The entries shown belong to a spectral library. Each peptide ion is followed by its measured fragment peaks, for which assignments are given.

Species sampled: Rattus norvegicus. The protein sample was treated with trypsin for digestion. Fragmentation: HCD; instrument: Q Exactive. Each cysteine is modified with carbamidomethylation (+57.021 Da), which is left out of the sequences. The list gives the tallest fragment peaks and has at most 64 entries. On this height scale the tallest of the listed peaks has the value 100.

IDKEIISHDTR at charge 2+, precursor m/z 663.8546
276.166 | 100 = y2
728.368 | 52 = y6
841.453 | 44 = y7
615.285 | 43 = y5
970.494 | 41 = y8
486.256 | 35 = b4
599.347 | 30
1051.539 | 24 = b9
244.129 | 18 = int DK
175.119 | 17 = y1
357.214 | 15 = b3
226.119 | 13
468.246 | 12 = b4-H2O
528.252 | 11 = y4
310.176 | 11
1098.590 | 8 = y9
300.799 | 8
229.118 | 8 = b2
147.113 | 7
256.166 | 7
823.429 | 7
712.421 | 7 = b6
550.299 | 6
258.147 | 6
240.134 | 6
212.975 | 5
571.346 | 5
355.234 | 5
549.790 | 5
371.230 | 5 = int KEI
373.171 | 5 = int DKE
355.161 | 5 = int DKE-H2O
212.141 | 5
201.123 | 4 = a2
158.093 | 4 = y1-NH3
484.313 | 4 = int KEII
607.807 | 4
249.091 | 4
185.128 | 4
793.368 | 4
517.247 | 4
Confidence: very high, 99%

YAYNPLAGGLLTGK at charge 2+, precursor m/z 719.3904
926.566 | 100 = y10
235.108 | 54 = b2
175.119 | 42
229.099 | 41
207.113 | 40 = a2
779.407 | 39
645.392 | 30 = y7
143.118 | 30
185.165 | 27
607.356 | 27
278.114 | 26
147.113 | 26 = y1
508.286 | 26
937.469 | 26
716.436 | 26 = y8
257.095 | 24
1052.506 | 24
228.135 | 22 = int GGL
183.151 | 22
213.161 | 21
385.154 | 19
1040.609 | 19 = y11
173.129 | 17
305.183 | 17 = y3
233.093 | 15
201.125 | 15
430.224 | 15
211.145 | 14
829.509 | 14 = y9
880.454 | 13
244.166 | 13
398.172 | 13 = b3
204.136 | 13 = y2
171.113 | 13
952.456 | 13
299.206 | 11
304.129 | 11
250.119 | 11
588.361 | 11 = y6
938.484 | 11
1034.492 | 11
187.145 | 10
155.082 | 10
951.448 | 10
418.268 | 10 = y4
353.152 | 9
919.459 | 9
274.189 | 9
159.092 | 9
717.425 | 8
244.093 | 8
662.342 | 8
290.148 | 8
212.103 | 8
300.821 | 8
186.124 | 8 = y2-H2O
500.176 | 8
169.134 | 7
463.785 | 7 = y10^2+
199.182 | 7
197.129 | 7
404.227 | 7
249.123 | 7
1224.634 | 7
Confidence: very high, 99%